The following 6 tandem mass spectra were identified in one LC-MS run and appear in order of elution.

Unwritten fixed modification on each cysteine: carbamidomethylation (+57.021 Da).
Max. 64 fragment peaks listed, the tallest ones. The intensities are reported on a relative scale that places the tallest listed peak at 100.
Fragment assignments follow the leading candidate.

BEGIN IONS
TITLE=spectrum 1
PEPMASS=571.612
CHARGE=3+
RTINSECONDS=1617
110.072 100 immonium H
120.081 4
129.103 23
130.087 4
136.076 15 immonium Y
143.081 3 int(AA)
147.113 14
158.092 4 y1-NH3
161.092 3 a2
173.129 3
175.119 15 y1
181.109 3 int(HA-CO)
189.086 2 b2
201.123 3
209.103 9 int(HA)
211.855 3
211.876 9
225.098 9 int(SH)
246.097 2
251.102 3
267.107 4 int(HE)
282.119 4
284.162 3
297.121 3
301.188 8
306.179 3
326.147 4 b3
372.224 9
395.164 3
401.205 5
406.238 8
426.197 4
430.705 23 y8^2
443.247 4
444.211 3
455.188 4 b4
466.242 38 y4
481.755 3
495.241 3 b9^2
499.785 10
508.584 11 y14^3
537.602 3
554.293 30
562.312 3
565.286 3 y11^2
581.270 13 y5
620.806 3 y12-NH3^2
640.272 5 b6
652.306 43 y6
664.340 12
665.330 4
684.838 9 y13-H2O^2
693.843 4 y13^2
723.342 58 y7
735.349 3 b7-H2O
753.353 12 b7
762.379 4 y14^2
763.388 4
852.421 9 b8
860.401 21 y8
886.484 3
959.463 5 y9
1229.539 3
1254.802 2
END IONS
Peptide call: TSHEQGLVHAADGYAR via the M+1 peak
ID confidence: firm
Molecular formula: C72H110N24O25; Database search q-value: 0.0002; Observed mass: 1711.814 Da (M+1 peak); Order not shown by the fragments: T1-S2, G13-A15

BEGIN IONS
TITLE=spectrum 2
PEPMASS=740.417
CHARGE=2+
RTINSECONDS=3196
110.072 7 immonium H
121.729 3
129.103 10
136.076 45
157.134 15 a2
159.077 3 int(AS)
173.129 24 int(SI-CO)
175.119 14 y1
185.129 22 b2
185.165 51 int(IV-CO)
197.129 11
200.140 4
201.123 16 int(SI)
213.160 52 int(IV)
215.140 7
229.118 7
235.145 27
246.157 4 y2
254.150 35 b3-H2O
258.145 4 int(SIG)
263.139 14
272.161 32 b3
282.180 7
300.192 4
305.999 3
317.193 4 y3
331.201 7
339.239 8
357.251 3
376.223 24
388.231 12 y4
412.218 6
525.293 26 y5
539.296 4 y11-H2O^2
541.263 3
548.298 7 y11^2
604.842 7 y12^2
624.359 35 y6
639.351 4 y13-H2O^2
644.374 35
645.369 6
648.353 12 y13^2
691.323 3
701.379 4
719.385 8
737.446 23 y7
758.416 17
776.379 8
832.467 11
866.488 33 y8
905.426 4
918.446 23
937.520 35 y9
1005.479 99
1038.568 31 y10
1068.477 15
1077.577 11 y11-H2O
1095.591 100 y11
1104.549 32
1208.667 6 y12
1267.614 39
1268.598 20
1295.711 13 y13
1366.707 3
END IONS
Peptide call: LASIGTAEIVHAAAR
ID confidence: firm
Molecular formula: C64H110N20O20; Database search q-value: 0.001; Observed mass: 1478.819 Da; Order not shown by the fragments: L1-A2

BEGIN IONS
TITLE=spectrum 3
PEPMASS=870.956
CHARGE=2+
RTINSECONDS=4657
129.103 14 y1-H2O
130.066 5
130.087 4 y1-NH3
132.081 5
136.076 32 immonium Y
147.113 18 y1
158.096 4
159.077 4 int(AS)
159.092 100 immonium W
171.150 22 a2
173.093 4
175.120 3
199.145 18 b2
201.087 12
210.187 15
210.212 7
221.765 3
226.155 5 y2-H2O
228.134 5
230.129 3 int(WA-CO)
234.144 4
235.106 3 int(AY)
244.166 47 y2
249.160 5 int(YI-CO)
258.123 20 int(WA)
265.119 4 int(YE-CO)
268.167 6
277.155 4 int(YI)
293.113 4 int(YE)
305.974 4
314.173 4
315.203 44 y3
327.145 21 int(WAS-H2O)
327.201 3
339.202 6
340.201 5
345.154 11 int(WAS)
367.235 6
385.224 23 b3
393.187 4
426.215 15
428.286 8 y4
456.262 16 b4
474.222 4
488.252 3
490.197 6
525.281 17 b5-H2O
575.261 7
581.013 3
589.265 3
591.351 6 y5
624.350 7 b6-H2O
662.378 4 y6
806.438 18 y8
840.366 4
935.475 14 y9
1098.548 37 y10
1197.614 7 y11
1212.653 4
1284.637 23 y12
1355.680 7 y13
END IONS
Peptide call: VVWASVYEGSAYIAPK via the M+1 peak
ID confidence: firm
Molecular formula: C83H122N18O23; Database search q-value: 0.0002; Observed mass: 1739.897 Da (M+1 peak); Order not shown by the fragments: G9-S10

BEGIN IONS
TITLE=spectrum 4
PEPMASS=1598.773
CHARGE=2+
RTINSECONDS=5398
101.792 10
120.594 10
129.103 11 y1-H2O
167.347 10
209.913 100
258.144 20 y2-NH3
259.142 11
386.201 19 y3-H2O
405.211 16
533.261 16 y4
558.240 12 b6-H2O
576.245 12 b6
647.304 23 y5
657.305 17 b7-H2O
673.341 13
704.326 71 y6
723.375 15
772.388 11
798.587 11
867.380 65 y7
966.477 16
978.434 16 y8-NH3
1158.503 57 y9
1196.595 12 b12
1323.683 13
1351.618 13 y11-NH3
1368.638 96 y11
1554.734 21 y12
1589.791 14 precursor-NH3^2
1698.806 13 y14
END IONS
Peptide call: VCGTTGVILSAHTSLGSWPIYQYGNEEQK via the M+1 peak
ID confidence: good
Molecular formula: C141H215N37O46S; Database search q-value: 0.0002; Observed mass: 3195.531 Da (M+1 peak); Order not shown by the fragments: V1-G6, V7-H12, T13-L15, G16-S17, P19-I20, Y21-Q22, E26-K29

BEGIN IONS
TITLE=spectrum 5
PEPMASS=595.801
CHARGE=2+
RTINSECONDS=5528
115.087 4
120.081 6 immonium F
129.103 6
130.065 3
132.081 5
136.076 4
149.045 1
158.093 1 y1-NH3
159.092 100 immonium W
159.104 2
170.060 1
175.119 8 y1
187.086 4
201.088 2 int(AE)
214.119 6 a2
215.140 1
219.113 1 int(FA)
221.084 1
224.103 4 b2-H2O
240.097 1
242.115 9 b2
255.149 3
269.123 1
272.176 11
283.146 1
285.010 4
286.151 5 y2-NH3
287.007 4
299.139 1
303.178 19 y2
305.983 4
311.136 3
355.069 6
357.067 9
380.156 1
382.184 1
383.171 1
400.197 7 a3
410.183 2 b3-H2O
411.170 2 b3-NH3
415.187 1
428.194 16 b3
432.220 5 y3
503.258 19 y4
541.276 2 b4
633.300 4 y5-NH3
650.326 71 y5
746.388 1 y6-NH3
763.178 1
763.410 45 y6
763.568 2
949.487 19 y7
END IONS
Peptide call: (fo)-NVWIFAEQR
ID confidence: good
Molecular formula: C55H79N15O15; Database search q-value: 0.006; Observed mass: 1189.587 Da; Order not shown by the fragments: N1-V2

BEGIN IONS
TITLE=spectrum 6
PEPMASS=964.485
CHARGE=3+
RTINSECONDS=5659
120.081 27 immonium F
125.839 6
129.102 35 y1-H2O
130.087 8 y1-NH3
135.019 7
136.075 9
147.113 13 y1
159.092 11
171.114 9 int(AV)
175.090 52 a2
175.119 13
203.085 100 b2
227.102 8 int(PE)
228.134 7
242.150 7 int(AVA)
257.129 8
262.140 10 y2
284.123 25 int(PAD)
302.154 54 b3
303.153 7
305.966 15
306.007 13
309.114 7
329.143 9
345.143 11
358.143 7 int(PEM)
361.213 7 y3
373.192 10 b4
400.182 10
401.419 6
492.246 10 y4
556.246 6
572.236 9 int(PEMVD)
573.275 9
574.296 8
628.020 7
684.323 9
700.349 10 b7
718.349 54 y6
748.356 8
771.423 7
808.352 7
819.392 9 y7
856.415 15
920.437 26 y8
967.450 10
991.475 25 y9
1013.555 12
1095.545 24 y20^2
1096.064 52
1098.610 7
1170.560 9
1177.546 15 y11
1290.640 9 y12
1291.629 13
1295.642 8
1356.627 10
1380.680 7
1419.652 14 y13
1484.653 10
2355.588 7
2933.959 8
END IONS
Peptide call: MAVANNVPADIFKVELGEATTPEMVDK via the M+2 peak
ID confidence: firm
Molecular formula: C126H205N31O42S2; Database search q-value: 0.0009; Observed mass: 2890.433 Da (M+2 peak); Order not shown by the fragments: M1-A2, N5-V7, P8-V14, G17-E18, P22-E23

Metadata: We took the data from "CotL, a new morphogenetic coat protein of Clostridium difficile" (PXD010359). Sample species: Clostridioides difficile 630. Recorded for this sample: strain: 630; material: spores; extract: total spore proteins, urea 8 M. For digestion, trypsin was used. Fragmentation by HCD; spectra measured on Q Exactive HF.